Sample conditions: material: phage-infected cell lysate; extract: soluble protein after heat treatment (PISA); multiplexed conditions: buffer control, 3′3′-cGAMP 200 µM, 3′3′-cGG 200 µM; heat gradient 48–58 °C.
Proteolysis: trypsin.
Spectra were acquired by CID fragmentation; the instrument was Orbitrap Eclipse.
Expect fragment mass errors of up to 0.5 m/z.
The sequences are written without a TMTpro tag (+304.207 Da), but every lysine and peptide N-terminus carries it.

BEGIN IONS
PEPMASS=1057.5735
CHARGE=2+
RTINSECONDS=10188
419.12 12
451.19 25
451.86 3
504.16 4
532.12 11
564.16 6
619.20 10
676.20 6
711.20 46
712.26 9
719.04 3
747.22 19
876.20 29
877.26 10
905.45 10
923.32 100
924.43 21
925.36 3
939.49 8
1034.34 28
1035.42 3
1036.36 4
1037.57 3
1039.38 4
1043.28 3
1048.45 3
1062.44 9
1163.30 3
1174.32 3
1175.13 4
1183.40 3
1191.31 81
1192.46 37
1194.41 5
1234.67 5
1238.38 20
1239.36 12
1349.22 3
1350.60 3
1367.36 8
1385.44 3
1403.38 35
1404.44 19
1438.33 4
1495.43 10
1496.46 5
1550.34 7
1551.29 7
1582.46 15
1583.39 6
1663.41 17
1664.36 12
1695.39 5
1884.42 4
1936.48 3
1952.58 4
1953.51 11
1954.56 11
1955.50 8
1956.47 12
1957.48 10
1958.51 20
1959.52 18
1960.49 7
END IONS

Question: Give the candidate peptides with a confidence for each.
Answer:
* NISGAEWEPDFLK 99%

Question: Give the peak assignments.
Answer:
451.19 → y1
564.16 → y2
711.20 → y3
923.32 → y5
1238.38 → y7
1367.36 → y8
1495.43 → y10
1582.46 → y11
419.12 → b1
532.12 → b2
619.20 → b3
676.20 → b4
747.22 → b5
876.20 → b6
1062.44 → b7
1191.31 → b8
1403.38 → b10
1174.32 → b8-NH3
1385.44 → b10-H2O
504.16 → a2
1163.30 → a8
1034.34 → y6-H2O or a7
1048.45 → precursor-H2O²⁺
712.26 → y3 13C
877.26 → b6 13C
924.43 → y5 13C
1192.46 → b8 13C
1239.36 → y7 13C
1404.44 → b10 13C
1496.46 → y10 13C
1583.39 → y11 13C

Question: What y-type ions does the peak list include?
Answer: y1, y2, y3, y5, y7, y8, y10 and y11.

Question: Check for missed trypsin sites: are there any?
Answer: The peptide contains none.